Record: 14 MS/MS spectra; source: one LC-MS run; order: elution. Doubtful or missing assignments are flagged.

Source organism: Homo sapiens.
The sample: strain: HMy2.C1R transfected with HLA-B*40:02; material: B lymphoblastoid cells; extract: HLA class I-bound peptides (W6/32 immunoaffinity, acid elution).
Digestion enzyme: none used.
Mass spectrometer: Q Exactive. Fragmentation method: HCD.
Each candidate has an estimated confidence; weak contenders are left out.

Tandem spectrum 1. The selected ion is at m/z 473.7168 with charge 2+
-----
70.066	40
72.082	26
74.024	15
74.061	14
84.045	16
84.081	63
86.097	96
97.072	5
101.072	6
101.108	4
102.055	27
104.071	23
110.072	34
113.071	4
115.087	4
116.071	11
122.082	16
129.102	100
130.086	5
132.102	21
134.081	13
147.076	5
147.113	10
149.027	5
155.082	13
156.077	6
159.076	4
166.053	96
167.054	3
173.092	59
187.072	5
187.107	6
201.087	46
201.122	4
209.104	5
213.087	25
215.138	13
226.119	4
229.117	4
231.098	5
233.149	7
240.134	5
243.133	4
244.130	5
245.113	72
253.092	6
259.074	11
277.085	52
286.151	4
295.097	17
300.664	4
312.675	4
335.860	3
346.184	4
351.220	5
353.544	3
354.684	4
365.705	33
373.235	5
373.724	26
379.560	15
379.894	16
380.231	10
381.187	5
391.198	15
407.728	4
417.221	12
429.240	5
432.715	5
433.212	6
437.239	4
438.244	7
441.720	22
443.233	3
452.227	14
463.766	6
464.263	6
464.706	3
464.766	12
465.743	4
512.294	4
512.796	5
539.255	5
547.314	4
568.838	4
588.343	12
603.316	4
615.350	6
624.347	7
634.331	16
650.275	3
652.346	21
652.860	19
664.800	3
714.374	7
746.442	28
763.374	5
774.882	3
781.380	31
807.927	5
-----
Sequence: KEGHSLEM[Oxidation] [fairly confident, 95%]
Formula: C38H63N11O15S | Matched intensity: 37%
Fragment annotation: 86.097 (imm. L/I), 166.053 (y1), 84.081 (imm. K-17), 277.085 (y2-18), 110.072 (imm. H), 781.380 (b7), 102.055 (imm. E), 441.720 (p-64^2), 652.346 (b6), 295.097 (y2), 634.331 (b6-18), 84.045 (imm. E-18), 391.198 (b7^2), 452.227 (b4), 624.347 (a6), 231.098 (y2-64), 240.134 (b2-18), 763.374 (b7-18), 539.255 (b5), 101.108 (a1), 464.706 (p-18^2)

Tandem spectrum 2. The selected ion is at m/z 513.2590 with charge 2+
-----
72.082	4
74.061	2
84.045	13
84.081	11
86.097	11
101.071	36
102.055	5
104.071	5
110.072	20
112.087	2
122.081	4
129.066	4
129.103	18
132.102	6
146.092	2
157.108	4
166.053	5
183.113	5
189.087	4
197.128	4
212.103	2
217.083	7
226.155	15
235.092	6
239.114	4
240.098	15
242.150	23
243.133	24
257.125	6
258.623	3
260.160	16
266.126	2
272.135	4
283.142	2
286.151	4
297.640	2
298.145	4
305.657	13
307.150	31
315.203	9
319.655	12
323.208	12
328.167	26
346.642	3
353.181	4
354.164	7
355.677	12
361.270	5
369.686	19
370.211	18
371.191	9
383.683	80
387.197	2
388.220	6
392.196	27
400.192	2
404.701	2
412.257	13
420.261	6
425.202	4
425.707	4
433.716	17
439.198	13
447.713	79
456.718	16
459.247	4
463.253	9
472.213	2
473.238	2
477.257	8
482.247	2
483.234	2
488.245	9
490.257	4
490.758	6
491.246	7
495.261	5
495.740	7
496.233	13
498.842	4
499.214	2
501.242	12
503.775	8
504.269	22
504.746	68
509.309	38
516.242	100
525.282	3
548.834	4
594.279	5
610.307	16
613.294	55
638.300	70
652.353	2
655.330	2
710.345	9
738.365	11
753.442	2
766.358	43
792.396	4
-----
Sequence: REGGTHQQL [confident, 99%]
Formula: C41H68N16O15 | Matched intensity: 46%
Fragment annotation: 383.683 (b7^2), 447.713 (b8^2), 638.300 (b6), 504.746 (p-17^2), 766.358 (b7), 101.071 (imm. Q), 243.133 (y2-17), 242.150 (y2-18), 110.072 (imm. H), 370.211 (y3-18), 610.307 (a6), 260.160 (y2), 439.198 (b8-17^2), 84.045 (imm. E-18), 319.655 (b6^2), 501.242 (b5), 738.365 (a7), 86.097 (imm. L/I), 371.191 (y3-17), 132.102 (y1), 388.220 (y3), 102.055 (imm. E), 286.151 (b2), 525.282 (y4), 74.061 (imm. T), 112.087 (imm. R-17), 483.234 (b5-18), 400.192 (b4)
Probable second peptide in the scan: RETEPPPKA, charge 2, m/z 512.77; its peaks: 315.203 (y3), 387.197 (b3), 412.257 (y4), 509.309 (y5), 516.242 (b4), 613.294 (b5), 710.345 (b6)

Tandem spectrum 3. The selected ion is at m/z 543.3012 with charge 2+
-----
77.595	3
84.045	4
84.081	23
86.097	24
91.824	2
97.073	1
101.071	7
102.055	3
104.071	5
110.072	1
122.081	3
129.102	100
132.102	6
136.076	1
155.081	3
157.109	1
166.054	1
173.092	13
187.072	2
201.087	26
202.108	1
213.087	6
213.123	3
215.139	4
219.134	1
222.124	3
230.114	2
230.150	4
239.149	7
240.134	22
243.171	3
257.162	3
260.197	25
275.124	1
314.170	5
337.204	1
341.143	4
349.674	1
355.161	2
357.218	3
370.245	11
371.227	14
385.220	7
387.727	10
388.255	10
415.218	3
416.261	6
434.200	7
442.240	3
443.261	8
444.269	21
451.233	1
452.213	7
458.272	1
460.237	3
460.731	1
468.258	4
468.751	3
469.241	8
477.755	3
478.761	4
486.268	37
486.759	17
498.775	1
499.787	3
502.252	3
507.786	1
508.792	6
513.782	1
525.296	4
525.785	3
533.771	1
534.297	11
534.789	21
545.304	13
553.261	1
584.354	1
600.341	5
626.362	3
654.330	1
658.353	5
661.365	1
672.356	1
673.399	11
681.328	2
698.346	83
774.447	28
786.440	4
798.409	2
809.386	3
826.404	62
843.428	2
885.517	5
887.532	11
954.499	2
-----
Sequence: REVTPDQKL [confident, 99%]
Formula: C46H80N14O16 | Matched intensity: 48%
Fragment annotation: 698.346 (b6), 826.404 (b7), 486.268 (b4), 260.197 (y2), 86.097 (imm. L/I), 84.081 (imm. K-17), 534.789 (p-17^2), 371.227 (y3-17), 534.297 (p-18^2), 370.245 (y3-18), 388.255 (y3), 469.241 (b4-17), 101.071 (imm. Q), 385.220 (b3), 213.087 (int(PD)), 132.102 (y1), 600.341 (y5), 341.143 (int(PDQ)), 84.045 (imm. E-18), 468.258 (b4-18), 257.162 (int(QK)), 809.386 (b7-17), 477.755 (b8^2), 243.171 (y2-17), 102.055 (imm. E), 468.751 (b8-18^2), 798.409 (a7), 954.499 (b8), 458.272 (a4), 349.674 (b6^2)

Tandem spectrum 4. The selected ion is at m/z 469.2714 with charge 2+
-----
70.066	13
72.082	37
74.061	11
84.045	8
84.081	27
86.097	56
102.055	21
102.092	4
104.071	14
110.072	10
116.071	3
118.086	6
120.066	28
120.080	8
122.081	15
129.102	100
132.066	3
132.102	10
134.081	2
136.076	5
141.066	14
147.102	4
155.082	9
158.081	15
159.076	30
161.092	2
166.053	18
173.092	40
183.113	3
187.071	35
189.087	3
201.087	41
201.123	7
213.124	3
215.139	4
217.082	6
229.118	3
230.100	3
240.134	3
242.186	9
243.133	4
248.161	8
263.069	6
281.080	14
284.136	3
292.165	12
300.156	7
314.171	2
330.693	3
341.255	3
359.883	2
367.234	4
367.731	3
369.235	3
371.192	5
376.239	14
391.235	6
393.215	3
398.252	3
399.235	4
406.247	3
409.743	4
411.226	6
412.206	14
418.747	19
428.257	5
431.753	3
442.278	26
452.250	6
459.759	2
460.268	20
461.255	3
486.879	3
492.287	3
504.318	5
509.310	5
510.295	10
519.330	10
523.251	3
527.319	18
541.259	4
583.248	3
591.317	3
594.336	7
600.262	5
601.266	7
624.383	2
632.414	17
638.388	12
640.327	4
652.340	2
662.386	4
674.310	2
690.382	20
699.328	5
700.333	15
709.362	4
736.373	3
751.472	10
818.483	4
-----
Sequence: GELKVYKT [confident, 99%]
Formula: C43H72N10O13 | Matched intensity: 42%
Fragment annotation: 86.097 (imm. L/I), 72.082 (imm. V), 187.071 (b2), 159.076 (a2), 120.066 (y1), 84.081 (imm. K-17), 102.055 (y1-18), 690.382 (b6), 460.268 (p-18^2), 527.319 (b5), 376.239 (y6^2), 638.388 (y5), 74.061 (imm. T), 519.330 (int(KVYK)), 510.295 (y4), 751.472 (y6), 248.161 (y2), 84.045 (imm. E-18), 300.156 (b3), 391.235 (int(KVY)), 411.226 (y3), 509.310 (b5-18), 136.076 (imm. Y), 504.318 (int(LKVY)), 367.234 (y6-18^2), 662.386 (a6), 818.483 (b7), 409.743 (b7^2), 431.753 (y7-18^2), 492.287 (y4-18), 341.255 (int(LKV)), 367.731 (y6-17^2), 393.215 (y3-18)

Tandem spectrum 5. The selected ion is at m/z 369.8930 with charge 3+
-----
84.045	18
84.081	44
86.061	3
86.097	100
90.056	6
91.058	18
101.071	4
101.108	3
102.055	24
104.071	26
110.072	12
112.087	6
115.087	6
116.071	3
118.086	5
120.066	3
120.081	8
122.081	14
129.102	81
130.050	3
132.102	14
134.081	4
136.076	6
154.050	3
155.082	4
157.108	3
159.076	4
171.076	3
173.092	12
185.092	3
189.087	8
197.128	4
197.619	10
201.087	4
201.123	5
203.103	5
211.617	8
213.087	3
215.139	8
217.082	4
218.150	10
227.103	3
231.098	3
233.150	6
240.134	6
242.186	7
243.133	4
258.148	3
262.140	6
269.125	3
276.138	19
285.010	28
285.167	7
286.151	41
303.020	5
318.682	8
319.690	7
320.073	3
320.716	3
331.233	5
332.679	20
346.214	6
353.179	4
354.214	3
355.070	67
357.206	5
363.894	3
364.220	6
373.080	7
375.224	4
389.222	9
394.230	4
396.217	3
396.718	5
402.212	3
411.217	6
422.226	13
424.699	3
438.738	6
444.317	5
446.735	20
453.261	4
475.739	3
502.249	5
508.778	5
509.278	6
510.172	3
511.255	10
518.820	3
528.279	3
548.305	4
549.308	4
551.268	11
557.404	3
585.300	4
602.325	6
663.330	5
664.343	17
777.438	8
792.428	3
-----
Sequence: RQHEIILKA [confident, 99%]
Formula: C49H86N16O13 | Matched intensity: 37%
Fragment annotation: 86.097 (imm. L/I), 84.081 (imm. K-17), 102.055 (imm. E), 332.679 (b5^2), 276.138 (b4^2), 84.045 (imm. E-18), 422.226 (b3), 110.072 (imm. H), 551.268 (b4), 218.150 (y2), 389.222 (b6^2), 211.617 (b3^2), 777.438 (b6), 285.167 (b2), 364.220 (p-17^3), 90.056 (y1), 112.087 (imm. R-17), 203.103 (b3-17^2), 331.233 (y3), 201.123 (y2-17), 444.317 (y4), 134.081 (b2-18^2), 101.071 (imm. Q), 394.230 (a3), 363.894 (p-18^3), 557.404 (y5), 101.108 (imm. K)

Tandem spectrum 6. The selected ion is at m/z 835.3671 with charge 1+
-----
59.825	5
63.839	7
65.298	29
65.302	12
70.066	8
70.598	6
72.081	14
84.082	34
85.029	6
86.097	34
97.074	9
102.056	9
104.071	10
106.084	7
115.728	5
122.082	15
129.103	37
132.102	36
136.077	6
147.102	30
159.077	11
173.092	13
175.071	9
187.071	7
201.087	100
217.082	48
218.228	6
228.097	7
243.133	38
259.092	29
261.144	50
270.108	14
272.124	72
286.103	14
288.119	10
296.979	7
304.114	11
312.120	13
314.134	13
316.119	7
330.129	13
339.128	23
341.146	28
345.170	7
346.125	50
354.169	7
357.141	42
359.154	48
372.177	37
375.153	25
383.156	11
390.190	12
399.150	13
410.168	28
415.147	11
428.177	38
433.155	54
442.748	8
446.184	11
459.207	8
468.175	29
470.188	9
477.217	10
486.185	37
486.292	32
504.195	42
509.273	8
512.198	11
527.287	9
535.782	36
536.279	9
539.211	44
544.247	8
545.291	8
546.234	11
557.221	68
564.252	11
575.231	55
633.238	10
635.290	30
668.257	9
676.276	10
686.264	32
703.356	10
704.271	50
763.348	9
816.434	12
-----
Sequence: AEASSEEL [confident, 98%]
Formula: C33H54N8O17 | Matched intensity: 53%
Fragment annotation: 201.087 (b2), 272.124 (b3), 557.221 (b6-18), 575.231 (b6), 433.155 (int(SSEE)), 346.125 (int(SEE)), 261.144 (y2), 704.271 (b7), 359.154 (b4), 243.133 (y2-18), 428.177 (b5-18), 372.177 (y3-18), 132.102 (y1), 86.097 (imm. L/I), 686.264 (b7-18), 635.290 (y6), 341.146 (b4-18), 375.153 (int(EASS)), 286.103 (int(SSE-18)), 270.108 (int(EAS-18)), 173.092 (a2), 390.190 (y3), 564.252 (y5), 304.114 (int(SSE)), 446.184 (b5), 546.234 (y5-18), 477.217 (y4), 288.119 (int(EAS)), 676.276 (a7), 102.056 (imm. E), 459.207 (y4-18)

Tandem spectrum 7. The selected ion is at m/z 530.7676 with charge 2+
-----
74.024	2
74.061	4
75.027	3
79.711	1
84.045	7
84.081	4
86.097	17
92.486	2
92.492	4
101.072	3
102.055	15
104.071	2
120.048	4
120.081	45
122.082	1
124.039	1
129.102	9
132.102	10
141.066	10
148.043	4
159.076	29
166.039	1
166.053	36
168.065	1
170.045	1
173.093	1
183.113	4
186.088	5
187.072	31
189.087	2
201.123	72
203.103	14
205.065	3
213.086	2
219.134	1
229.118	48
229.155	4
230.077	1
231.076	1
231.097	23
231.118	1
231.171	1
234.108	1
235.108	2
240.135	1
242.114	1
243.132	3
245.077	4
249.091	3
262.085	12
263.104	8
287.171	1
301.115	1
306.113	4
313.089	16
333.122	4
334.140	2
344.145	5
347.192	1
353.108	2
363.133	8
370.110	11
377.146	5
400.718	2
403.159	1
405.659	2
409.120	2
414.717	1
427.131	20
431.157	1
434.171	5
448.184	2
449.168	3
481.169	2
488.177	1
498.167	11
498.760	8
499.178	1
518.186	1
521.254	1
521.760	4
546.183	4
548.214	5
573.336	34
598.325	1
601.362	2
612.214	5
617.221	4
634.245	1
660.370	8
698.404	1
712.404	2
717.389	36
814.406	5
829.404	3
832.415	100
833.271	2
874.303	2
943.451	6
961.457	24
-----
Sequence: VEDGSPRTSL [confident, 99%]
Formula: C43H73N13O18 | Matched intensity: 48%
Fragment annotation: 832.415 (y8), 201.123 (a2), 229.118 (b2), 717.389 (y7), 573.336 (y5), 961.457 (y9), 86.097 (imm. L/I), 102.055 (imm. E), 132.102 (y1), 660.370 (y6), 84.045 (imm. E-18), 943.451 (y9-18), 814.406 (y8-18), 344.145 (b3), 74.061 (imm. T), 245.077 (int(ED)), 521.760 (p-18^2), 189.087 (int(TS)), 242.114 (int(GSP)), 287.171 (y5^2), 219.134 (y2)

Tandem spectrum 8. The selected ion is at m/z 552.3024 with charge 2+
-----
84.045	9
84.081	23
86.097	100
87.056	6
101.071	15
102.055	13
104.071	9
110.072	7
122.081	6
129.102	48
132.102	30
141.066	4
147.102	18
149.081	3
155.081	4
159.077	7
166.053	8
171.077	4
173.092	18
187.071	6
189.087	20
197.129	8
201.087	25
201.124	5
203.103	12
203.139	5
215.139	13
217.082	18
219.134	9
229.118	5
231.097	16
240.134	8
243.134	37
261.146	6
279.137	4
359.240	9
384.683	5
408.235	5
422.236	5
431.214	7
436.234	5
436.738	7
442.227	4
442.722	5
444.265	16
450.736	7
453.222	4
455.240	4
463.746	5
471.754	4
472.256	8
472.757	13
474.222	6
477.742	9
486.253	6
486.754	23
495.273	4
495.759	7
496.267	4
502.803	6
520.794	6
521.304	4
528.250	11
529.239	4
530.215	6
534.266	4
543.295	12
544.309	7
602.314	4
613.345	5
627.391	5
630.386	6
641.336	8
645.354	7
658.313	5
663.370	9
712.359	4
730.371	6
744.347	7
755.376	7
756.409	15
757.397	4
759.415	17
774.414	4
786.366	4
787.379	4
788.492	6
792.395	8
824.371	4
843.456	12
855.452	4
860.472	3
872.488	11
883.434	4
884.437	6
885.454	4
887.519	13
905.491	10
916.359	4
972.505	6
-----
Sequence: SEKEKQLEL [confident, 99%]
Formula: C47H82N12O18 | Matched intensity: 43%
Fragment annotation: 86.097 (imm. L/I), 243.134 (y2-18), 132.102 (y1), 84.081 (imm. K-17), 486.754 (b8^2), 189.087 (a2), 217.082 (b2), 759.415 (y6), 444.265 (y7^2), 101.071 (imm. Q), 102.055 (imm. E), 887.519 (y7), 543.295 (p-18^2), 843.456 (b7), 84.045 (imm. E-18), 477.742 (b8-18^2), 730.371 (b6), 474.222 (b4), 972.505 (b8), 630.386 (y5), 261.146 (y2), 422.236 (b7^2), 613.345 (y5-17), 712.359 (b6-18), 602.314 (b5)
Probable second peptide in the scan: REAGNINQSL, charge 2, m/z 551.28; its peaks: 219.134 (y2), 528.250 (b5), 641.336 (b6), 755.376 (b7), 883.434 (b8)

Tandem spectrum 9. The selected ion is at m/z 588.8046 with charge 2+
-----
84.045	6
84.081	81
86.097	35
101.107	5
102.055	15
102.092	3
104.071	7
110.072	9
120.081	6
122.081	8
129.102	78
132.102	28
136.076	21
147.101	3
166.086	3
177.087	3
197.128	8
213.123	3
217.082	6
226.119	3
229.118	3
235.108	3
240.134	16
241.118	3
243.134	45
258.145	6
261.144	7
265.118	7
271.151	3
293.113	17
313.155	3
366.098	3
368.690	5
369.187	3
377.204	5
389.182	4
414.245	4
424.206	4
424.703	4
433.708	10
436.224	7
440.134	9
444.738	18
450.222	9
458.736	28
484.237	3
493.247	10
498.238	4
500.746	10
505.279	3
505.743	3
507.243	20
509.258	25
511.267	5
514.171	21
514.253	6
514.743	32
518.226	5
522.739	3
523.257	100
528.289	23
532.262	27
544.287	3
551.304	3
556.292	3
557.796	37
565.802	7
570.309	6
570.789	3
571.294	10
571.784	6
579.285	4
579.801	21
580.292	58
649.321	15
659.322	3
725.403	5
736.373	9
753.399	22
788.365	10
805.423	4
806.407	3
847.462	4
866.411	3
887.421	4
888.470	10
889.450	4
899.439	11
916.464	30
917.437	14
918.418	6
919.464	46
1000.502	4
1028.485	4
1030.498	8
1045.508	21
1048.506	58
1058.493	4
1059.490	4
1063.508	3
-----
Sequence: KENRPGAYEL [confident, 99%]
Formula: C51H81N15O17 | Matched intensity: 64%
Fragment annotation: 523.257 (b9^2), 84.081 (imm. K-17), 1048.506 (y9), 580.292 (p-17^2), 919.464 (y8), 243.134 (y2-18), 86.097 (imm. L/I), 514.743 (b9-17^2), 916.464 (b8), 132.102 (y1), 458.736 (b8^2), 528.289 (b4), 753.399 (b7), 579.801 (p-18^2), 1045.508 (b9), 136.076 (imm. Y), 293.113 (int(YE)), 240.134 (b2-18), 649.321 (y6), 102.055 (imm. E), 899.439 (b8-17), 888.470 (a8), 450.222 (b8-17^2), 736.373 (b7-17), 1030.498 (y9-18), 265.118 (int(YE-28)), 261.144 (y2), 514.253 (b9-18^2), 84.045 (imm. E-18), 258.145 (b2), 511.267 (b4-17), 725.403 (a7), 518.226 (int(PGAYE)), 377.204 (b7^2), 101.107 (a1), 368.690 (b7-17^2), 1028.485 (b9-17), 805.423 (y7), 389.182 (int(PGAY)), 424.206 (y3), 226.119 (int(PGA)), 241.118 (b2-17), 235.108 (int(AY)), 271.151 (int(NR))

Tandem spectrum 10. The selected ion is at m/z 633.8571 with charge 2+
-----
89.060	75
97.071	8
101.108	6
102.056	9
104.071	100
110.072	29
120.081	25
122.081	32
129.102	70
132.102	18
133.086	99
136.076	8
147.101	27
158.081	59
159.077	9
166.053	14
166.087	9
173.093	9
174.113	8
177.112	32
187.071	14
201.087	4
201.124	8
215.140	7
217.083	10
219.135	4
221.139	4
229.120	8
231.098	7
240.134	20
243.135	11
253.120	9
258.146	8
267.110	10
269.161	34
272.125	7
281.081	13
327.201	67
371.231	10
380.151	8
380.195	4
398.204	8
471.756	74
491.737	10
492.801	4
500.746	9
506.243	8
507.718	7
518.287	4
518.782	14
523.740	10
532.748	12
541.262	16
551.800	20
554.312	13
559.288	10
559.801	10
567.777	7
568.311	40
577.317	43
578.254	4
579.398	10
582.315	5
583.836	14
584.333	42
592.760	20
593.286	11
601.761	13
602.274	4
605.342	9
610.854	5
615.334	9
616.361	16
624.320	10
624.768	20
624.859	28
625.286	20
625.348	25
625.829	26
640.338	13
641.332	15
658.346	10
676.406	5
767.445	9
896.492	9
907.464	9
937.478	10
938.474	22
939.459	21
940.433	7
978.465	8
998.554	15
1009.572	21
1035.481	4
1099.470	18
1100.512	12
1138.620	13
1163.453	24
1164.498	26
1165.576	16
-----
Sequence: KELEKQIEHL [confident, 99%]
Formula: C56H95N15O18 | Matched intensity: 17%
Fragment annotation: 568.311 (b9^2), 269.161 (y2), 110.072 (imm. H), 624.859 (p-18^2), 625.348 (p-17^2), 1009.572 (y8), 240.134 (b2-18), 132.102 (y1), 998.554 (b8), 1138.620 (y9), 371.231 (b3), 559.801 (b9-17^2), 102.056 (imm. E), 767.445 (y6), 896.492 (y7), 258.146 (b2), 398.204 (y3), 101.108 (a1), 380.195 (y3-18)

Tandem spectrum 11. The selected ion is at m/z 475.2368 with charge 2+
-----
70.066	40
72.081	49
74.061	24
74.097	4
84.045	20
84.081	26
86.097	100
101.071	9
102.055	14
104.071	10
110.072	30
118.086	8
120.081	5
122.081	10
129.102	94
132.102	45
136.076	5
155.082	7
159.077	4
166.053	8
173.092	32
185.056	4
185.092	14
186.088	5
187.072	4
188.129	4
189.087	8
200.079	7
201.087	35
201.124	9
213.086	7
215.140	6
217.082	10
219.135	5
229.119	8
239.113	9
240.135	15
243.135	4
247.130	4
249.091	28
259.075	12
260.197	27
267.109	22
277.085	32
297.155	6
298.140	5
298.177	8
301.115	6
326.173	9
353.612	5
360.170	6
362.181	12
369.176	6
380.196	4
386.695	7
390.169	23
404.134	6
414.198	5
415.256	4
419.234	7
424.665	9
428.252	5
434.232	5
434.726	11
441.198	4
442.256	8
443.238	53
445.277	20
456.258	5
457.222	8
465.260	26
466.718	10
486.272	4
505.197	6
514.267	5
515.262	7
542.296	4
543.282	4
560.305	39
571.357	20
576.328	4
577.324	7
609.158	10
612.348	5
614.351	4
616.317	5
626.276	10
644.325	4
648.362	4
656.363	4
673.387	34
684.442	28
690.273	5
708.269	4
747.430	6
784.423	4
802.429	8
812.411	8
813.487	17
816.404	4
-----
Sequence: M[Oxidation]EIDGQKL [confident, 99%]
Formula: C39H68N10O15S | Matched intensity: 42%
Fragment annotation: 86.097 (imm. L/I), 443.238 (p-64^2), 132.102 (y1), 560.305 (y5), 673.387 (y6), 277.085 (b2), 249.091 (a2), 260.197 (y2), 84.081 (imm. K-17), 390.169 (b3), 84.045 (imm. E-18), 445.277 (y4), 102.055 (imm. E), 259.075 (b2-18), 466.718 (p-17^2), 626.276 (b6-64), 101.071 (imm. Q), 326.173 (b3-64), 802.429 (y7), 213.086 (b2-64), 301.115 (int(DGQ)), 505.197 (b4), 428.252 (y4-17), 690.273 (b6), 414.198 (int(IDGQ)), 441.198 (b4-64), 543.282 (y5-17), 784.423 (y7-18), 656.363 (y6-17), 542.296 (y5-18)

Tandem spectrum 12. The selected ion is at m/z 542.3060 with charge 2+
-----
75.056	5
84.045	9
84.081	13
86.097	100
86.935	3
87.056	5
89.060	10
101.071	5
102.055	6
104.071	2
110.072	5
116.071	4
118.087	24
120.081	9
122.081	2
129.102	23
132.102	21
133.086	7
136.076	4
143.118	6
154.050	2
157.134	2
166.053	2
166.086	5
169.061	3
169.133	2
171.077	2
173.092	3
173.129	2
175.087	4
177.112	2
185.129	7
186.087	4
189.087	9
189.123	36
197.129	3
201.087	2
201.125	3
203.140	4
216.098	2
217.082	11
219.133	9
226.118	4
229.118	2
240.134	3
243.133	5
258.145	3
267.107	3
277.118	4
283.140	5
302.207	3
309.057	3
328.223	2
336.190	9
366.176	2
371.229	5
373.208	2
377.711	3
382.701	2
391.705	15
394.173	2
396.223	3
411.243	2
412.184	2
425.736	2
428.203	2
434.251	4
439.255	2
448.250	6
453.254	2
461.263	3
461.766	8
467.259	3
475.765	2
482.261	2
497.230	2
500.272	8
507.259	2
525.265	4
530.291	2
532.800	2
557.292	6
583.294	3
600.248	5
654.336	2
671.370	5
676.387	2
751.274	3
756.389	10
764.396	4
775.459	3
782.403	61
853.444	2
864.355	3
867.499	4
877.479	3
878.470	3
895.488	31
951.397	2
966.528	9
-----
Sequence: KELEGPQIAV [confident, 99%]
Formula: C48H82N12O16 | Matched intensity: 57%
Fragment annotation: 86.097 (imm. L/I), 782.403 (b7), 189.123 (y2), 895.488 (b8), 118.087 (y1), 391.705 (b7^2), 84.081 (imm. K-17), 966.528 (b9), 84.045 (imm. E-18), 500.272 (b4), 185.129 (int(IA)), 102.055 (imm. E), 448.250 (b8^2), 557.292 (b5), 101.071 (imm. Q), 283.140 (int(GPQ)), 243.133 (int(EL)), 371.229 (b3), 764.396 (b7-18), 867.499 (a8), 226.118 (int(PQ)), 240.134 (b2-18), 878.470 (b8-17), 258.145 (b2), 396.223 (int(GPQI)), 877.479 (b8-18), 302.207 (y3), 157.134 (int(IA-28)), 412.184 (int(EGPQ)), 482.261 (b4-18), 382.701 (b7-18^2)

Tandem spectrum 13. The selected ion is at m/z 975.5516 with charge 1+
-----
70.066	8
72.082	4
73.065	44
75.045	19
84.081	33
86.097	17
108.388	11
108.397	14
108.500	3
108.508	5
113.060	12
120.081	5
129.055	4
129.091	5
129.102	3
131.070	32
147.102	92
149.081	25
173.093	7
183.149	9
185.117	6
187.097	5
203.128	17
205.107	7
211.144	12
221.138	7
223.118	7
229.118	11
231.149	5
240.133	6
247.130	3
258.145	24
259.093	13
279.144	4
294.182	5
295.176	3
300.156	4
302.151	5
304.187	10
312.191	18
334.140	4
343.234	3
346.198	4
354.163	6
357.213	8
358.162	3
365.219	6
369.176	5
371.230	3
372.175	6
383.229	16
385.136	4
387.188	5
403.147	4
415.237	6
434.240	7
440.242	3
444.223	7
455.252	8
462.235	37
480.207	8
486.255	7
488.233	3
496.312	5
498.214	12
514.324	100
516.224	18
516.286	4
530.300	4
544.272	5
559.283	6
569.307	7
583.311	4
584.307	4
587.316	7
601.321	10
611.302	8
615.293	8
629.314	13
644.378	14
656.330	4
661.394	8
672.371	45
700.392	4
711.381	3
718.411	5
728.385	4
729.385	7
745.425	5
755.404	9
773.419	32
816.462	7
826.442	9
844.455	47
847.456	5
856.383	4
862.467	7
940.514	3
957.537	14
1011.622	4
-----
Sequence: KEGFPITAI [tentative, 60%]; else KEGFPITAL [doubtful, 35%]
Fragment annotation (first sequence): 514.324 (y5), 844.455 (b8), 672.371 (b6), 462.235 (b4), 84.081 (imm. K-17), 773.419 (b7), 258.145 (b2), 312.191 (int(PIT)), 86.097 (imm. L/I), 383.229 (int(PITA)), 957.537 (p-18), 644.378 (a6), 304.187 (y3), 826.442 (b8-18), 755.404 (b7-18), 70.066 (imm. P), 661.394 (y6), 434.240 (a4), 816.462 (a8), 444.223 (b4-18), 415.237 (int(GFPI)), 559.283 (b5), 120.081 (imm. F), 496.312 (y5-18), 718.411 (y7), 745.425 (a7), 302.151 (int(GFP)), 294.182 (int(PIT-18)), 847.456 (y8), 334.140 (int(EGF))
Probable second peptide in the scan: EEISGIVEV, charge 1, m/z 974.51; its peaks: 247.130 (y2), 259.093 (b2), 346.198 (y3), 372.175 (b3), 629.314 (b6), 728.385 (b7)

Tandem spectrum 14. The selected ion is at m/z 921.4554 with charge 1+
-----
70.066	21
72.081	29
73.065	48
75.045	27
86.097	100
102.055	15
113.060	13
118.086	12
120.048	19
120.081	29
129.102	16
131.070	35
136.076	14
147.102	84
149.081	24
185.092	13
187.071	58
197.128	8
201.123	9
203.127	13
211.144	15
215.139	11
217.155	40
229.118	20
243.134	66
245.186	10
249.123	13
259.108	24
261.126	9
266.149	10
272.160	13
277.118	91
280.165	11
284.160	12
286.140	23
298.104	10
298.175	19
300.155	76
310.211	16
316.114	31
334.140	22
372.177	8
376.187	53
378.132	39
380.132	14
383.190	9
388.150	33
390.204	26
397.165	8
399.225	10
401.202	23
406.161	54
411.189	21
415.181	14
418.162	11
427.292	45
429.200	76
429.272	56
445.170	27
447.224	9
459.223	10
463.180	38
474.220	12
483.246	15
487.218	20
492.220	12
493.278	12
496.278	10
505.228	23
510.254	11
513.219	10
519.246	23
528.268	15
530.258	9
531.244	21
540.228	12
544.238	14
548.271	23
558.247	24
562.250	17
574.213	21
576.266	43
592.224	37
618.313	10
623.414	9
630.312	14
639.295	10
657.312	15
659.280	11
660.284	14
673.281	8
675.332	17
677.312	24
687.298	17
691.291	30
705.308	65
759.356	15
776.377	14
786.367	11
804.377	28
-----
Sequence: GEIEFEVV [confident, 99%]
Formula: C42H64N8O15 | Matched intensity: 39%
Fragment annotation: 86.097 (imm. L/I), 429.200 (b4), 300.155 (b3), 705.308 (b6), 187.071 (b2), 406.161 (int(EFE)), 376.187 (int(FEV)), 576.266 (b5), 217.155 (y2), 388.150 (int(EFE-18)), 120.081 (imm. F), 72.081 (imm. V), 804.377 (b7), 390.204 (int(IEF)), 677.312 (a6), 505.228 (int(EFEV)), 401.202 (a4), 548.271 (a5), 519.246 (int(EIEF)), 411.189 (b4-18), 687.298 (b6-18), 102.055 (imm. E), 776.377 (a7), 272.160 (a3), 118.086 (y1), 786.367 (b7-18), 372.177 (int(EIE))